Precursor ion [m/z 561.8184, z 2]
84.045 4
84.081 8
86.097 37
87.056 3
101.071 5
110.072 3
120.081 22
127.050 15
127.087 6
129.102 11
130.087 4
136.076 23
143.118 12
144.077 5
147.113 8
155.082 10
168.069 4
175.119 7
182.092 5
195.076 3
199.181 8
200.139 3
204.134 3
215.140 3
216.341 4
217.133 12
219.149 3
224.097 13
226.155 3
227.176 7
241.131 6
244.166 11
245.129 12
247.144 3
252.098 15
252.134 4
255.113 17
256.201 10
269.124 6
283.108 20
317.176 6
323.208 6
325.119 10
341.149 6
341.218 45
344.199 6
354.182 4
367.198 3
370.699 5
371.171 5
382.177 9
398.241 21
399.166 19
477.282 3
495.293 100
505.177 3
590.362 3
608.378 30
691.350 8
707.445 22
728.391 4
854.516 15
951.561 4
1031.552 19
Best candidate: [Carbamidomethyl]-NPFVLPGPPK (confidence 0.80)
Precursor neutral mass: 1121.622 Da
Peak annotations: 84.081 -> K-NH3 immonium, 86.097 -> L/I immonium, 87.056 -> N immonium, 120.081 -> F immonium, 127.087 -> internal PG-CO, 129.102 -> y_1-H2O, 130.087 -> y_1-NH3, 144.077 -> a_1, 147.113 -> y_1, 155.082 -> internal PG, 217.133 -> internal PF-CO, 219.149 -> internal FV-CO, 226.155 -> y_2-H2O, 241.131 -> a_2, 244.166 -> y_2, 245.129 -> internal PF, 247.144 -> internal FV, 252.098 -> b_2-NH3, 252.134 -> internal PGP, 269.124 -> b_2, 323.208 -> y_3-H2O, 341.218 -> y_3, 344.199 -> internal PFV, 398.241 -> y_4, 399.166 -> b_3-NH3, 495.293 -> y_5, 608.378 -> y_6, 707.445 -> y_7, 854.516 -> y_8, 951.561 -> y_9

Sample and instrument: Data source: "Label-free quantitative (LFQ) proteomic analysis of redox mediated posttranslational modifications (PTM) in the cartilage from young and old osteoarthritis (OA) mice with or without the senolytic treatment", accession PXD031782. The biological material was derived from Mus musculus. The sample: strain: C57BL/6; material: knee joint cartilage; health: osteoarthritis (anterior cruciate ligament transection). Protein digestion was performed with trypsin. Mass spectrometer used: Q Exactive HF.